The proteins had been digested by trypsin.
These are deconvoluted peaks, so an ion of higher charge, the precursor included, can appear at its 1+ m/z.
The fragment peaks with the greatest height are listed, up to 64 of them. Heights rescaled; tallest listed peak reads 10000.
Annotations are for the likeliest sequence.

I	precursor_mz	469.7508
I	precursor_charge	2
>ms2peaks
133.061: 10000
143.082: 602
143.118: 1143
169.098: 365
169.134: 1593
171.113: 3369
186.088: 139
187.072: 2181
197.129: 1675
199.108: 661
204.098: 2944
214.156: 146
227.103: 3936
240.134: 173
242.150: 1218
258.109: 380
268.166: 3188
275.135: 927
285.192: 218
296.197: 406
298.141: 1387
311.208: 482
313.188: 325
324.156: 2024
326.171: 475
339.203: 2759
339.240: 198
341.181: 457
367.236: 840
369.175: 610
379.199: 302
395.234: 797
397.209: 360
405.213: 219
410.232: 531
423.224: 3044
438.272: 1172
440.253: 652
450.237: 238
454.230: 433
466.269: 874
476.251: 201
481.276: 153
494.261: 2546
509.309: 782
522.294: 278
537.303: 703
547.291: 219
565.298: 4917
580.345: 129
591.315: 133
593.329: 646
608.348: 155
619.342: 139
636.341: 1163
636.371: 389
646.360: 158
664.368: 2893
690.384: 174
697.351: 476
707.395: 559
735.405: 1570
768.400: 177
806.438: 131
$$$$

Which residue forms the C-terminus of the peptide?
N, that is, asparagine.

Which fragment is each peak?
y1 (133.06); y2 (204.10); y3 (275.14); y7 (697.35); b2 (171.11); b3 (242.15); b4 (339.20); b6 (565.30); b7 (664.37); b8 (735.41); b9 (806.44); y2-H2O (186.09); y2-NH3 (187.07); y3-NH3 (258.11); y5-NH3 (454.23); b5-H2O (450.24); b6-H2O (547.29); b7-H2O (646.36); a2 (143.12); a3 (214.16); a4 (311.21); a6 (537.30); a7 (636.37); internal-AA (143.08); internal-AP (169.10); internal-PV-CO (169.13); internal-PV (197.13); internal-PE-CO (199.11); internal-PE (227.10); internal-AAP (240.13); internal-PVA (268.17); internal-APE (298.14); internal-PEP (324.16); internal-EPV (326.17); internal-AAPE (369.18); internal-EPVA (397.21); internal-PEPV (423.22); internal-PEPVA (494.26)

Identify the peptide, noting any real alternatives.
VAAPEPVAAN, confident, 99%

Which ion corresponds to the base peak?
The signal at m/z 133.061 corresponds to y1, namely the last residue (N), charge 1+.

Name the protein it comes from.
Maternal protein exuperantia (LOC113506357, A0A7E5WWX7, Trichoplusia ni), residues 406 to 415.